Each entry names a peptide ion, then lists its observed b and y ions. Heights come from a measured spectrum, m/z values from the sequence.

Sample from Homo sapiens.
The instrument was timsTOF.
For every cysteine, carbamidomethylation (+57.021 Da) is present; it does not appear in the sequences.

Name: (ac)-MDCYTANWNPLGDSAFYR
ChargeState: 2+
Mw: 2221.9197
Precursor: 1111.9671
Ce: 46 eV
x: [289.085, 338.182, 449.116, 485.251, 556.288, 612.179, 643.320, 713.227, 758.347, 784.264, 815.368, 898.307, 928.452, 1025.505, 1084.386, 1139.548, 1198.429, 1325.627, 1439.670, 1510.707, 1611.755]
abundance: [60, 55, 38, 39, 31, 17, 97, 71, 58, 38, 100, 45, 33, 69, 35, 50, 28, 21, 43, 46, 36]
assignment: ["b2", "y2", "b3", "y3", "y4", "b4", "y5", "b5", "y6", "b6", "y7", "b7", "y8", "y9", "b8", "y10", "b9", "y11", "y12", "y13", "y14"]

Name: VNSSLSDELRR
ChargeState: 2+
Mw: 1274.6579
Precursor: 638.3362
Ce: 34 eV
x: [214.119, 301.151, 444.304, 501.267, 573.347, 688.374, 703.326, 775.406, 832.368, 888.490, 975.522, 1062.554, 1101.553, 1176.597]
abundance: [22, 43, 32, 84, 61, 44, 49, 88, 38, 33, 26, 100, 23, 44]
assignment: ["b2", "b3", "y3", "b5", "y4", "y5", "b7", "y6", "b8", "y7", "y8", "y9", "b10", "y10"]

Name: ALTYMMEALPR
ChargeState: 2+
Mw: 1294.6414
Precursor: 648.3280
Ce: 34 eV
x: [272.172, 286.176, 385.256, 449.239, 456.293, 580.280, 585.336, 711.320, 716.376, 847.416, 1010.480, 1111.527]
abundance: [16, 24, 18, 25, 18, 10, 21, 8, 31, 100, 8, 52]
assignment: ["y2", "b3", "y3", "b4", "y4", "b5", "y5", "b6", "y6", "y7", "y8", "y9"]

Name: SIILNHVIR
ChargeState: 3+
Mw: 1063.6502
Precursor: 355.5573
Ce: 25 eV
x: [288.203, 319.690, 387.271, 524.330, 638.373, 751.457]
abundance: [34, 77, 100, 40, 77, 91]
assignment: ["y2", "y5^2+", "y3", "y4", "y5", "y6"]

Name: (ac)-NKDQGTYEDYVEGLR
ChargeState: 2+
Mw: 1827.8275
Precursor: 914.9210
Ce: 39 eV
x: [345.224, 400.183, 474.267, 573.336, 585.263, 686.310, 736.399, 980.468, 1143.532, 1301.601, 1355.575]
abundance: [59, 100, 91, 100, 76, 58, 51, 61, 100, 66, 86]
assignment: ["y3", "b3", "y4", "y5", "b5", "b6", "y6", "y8", "y9", "y11", "b11"]

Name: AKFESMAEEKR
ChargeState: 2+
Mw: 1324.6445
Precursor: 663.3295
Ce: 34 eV
x: [200.139, 303.214, 347.208, 476.250, 561.299, 563.282, 632.336, 694.323, 763.377, 765.360, 850.409, 979.451, 1023.445, 1126.520, 1151.540]
abundance: [59, 76, 87, 53, 22, 35, 54, 59, 51, 28, 100, 23, 45, 82, 33]
assignment: ["b2", "y2", "b3", "b4", "y4", "b5", "y5", "b6", "y6", "b7", "y7", "y8", "b9", "y9", "b10"]

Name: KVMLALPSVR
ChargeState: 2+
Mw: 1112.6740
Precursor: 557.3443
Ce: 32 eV
x: [359.211, 458.272, 543.332, 571.356, 642.393, 753.469, 755.477, 886.518, 985.586]
abundance: [29, 26, 16, 25, 70, 30, 100, 93, 24]
assignment: ["b3", "y4", "b5", "y5", "y6", "b7", "y7", "y8", "y9"]

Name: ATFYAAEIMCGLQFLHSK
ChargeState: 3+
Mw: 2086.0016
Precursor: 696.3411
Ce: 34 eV
x: [234.145, 320.160, 371.204, 436.753, 483.224, 484.288, 545.279, 554.261, 610.799, 625.298, 631.356, 667.341, 731.863, 754.341, 759.415, 767.381, 802.900, 867.425, 872.499, 884.431, 929.520, 957.966, 1008.490, 1089.551, 1220.591, 1333.676, 1462.718]
abundance: [19, 38, 26, 52, 23, 33, 57, 31, 53, 22, 40, 50, 29, 11, 42, 15, 67, 24, 14, 100, 37, 32, 24, 37, 17, 9, 11]
assignment: ["y2", "b3", "y3", "y7^2+", "b4", "y4", "y9^2+", "b5", "y10^2+", "b6", "y5", "y11^2+", "y12^2+", "b7", "y6", "y13^2+", "y14^2+", "b8", "y7", "y15^2+", "y8", "y16^2+", "y17^2+", "y9", "y10", "y11", "y12"]

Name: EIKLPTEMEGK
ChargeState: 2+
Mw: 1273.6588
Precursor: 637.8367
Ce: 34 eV
x: [333.177, 464.217, 484.313, 791.360, 904.444, 1032.539, 1071.539]
abundance: [100, 57, 78, 50, 42, 41, 39]
assignment: ["y3", "y4", "b4", "y7", "y8", "y9", "b9"]

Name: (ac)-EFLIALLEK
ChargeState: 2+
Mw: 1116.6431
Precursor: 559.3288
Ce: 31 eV
x: [276.155, 319.129, 389.239, 432.213, 502.324, 573.361, 616.334, 686.445, 799.529, 946.597]
abundance: [60, 36, 40, 26, 27, 73, 21, 100, 54, 26]
assignment: ["y2", "b2", "y3", "b3", "y4", "y5", "b5", "y6", "y7", "y8"]